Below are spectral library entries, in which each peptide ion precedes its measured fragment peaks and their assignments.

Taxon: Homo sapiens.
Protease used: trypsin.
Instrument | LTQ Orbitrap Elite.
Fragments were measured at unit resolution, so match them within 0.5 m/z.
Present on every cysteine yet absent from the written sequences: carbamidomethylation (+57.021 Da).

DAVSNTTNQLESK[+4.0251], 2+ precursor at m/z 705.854
238.07 116
286.10 128 b(3)
349.20 80 y(3)-H2O
367.20 126 y(3)
373.23 56 b(4)
480.29 134 y(4)
494.34 61
554.36 148 y(10)-H2O 2+
555.16 90
563.54 124 y(10) 2+
588.42 133 b(6)
603.74 97
604.56 159
608.36 81 y(5)
613.02 373 y(11) 2+
672.41 85 b(7)-NH3
679.64 95
687.45 167
688.57 999
696.47 249
697.20 661 precursor-H2O 2+
722.48 165 y(6)
723.48 82 y(6) 13C
817.48 107
823.50 268 y(7)
824.55 88 y(7) 13C
924.58 183 y(8)
925.58 82 y(8) 13C
931.54 66 b(9)
1027.62 80 b(10)-NH3
1038.64 190 y(9)
1044.61 111 b(10)
1107.69 113 y(10)-H2O
1108.67 151 y(10)-NH3
1109.69 91 y(10)-NH3 13C
1125.68 571 y(10)
1126.67 245 y(10) 13C
1156.66 67 b(11)-NH3
1173.66 159 b(11)
1174.64 108 b(11) 13C
Estimated confidence: 0.99

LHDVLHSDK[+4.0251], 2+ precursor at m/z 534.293
234.04 54
239.10 26
250.16 59
251.09 196 b(2)
252.09 23
284.16 124
338.18 159 a(3)
339.15 23
353.12 44 y(3)
355.22 28
363.23 37
366.19 60 b(3)
383.22 39
401.17 93
402.22 29
418.97 57
459.46 70
468.48 63
470.35 74
477.92 465 y(8) 2+
502.17 102
516.22 89
516.95 380
522.38 74
524.36 123
525.19 999 precursor-H2O 2+
578.37 35 b(5)
603.40 47 y(5)
687.44 24 a(6)
702.41 65 y(6)
711.28 37
715.45 57 b(6)
729.36 85
799.49 41 y(7)-H2O
816.56 47
817.50 387 y(7)
818.55 132 y(7) 13C
881.49 42
882.45 22
917.49 46 b(8)
Estimated confidence: 0.99

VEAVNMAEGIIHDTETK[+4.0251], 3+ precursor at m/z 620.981
201.01 26 a(2)
229.06 67 b(2)
243.05 18
288.06 55
300.10 30 b(3)
373.19 81
374.22 14
399.18 13
401.20 69
402.19 12
482.41 13
588.36 20
597.45 16
603.33 35
604.35 152
608.73 34
609.51 88 y(11) 2+
611.70 38
612.52 17
674.88 33 y(12) 2+
702.37 13
725.57 13
730.71 22
731.41 26
732.06 209 y(13) 2+ or b(14)-H2O 2+
732.89 14
734.39 16
781.47 90 y(14) 2+
782.24 37
816.08 132
817.13 999 y(15) 2+
818.18 46
839.48 37
840.51 320
841.68 127
872.58 23 y(16)-H2O 2+
880.86 19
881.63 103 y(16) 2+
914.42 14
1013.53 15
Estimated confidence: 0.99

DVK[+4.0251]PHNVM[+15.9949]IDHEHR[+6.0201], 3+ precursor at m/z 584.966
187.11 17
292.61 39 y(4) 2+
301.31 16
318.17 71 y(2)
348.27 20
410.70 14
453.38 19
456.15 20
469.79 59 y(11) 3+
471.36 30
497.49 75
513.79 319 y(12) 3+
532.11 146
546.80 513 y(13) 3+
560.67 249
563.97 420
568.21 147
573.88 686
575.87 307
646.82 26
655.92 48
671.61 27
672.34 126
695.25 153 b(6)
703.33 40
704.21 999 y(11) 2+
705.82 39
718.75 123 b(12) 2+
755.85 45
756.72 104
761.06 15
770.16 91 y(12) 2+
773.34 19
787.37 60 b(13) 2+
812.38 32 y(6)
814.49 16
823.28 22
840.36 13
959.58 18
960.55 15
Estimated confidence: 0.99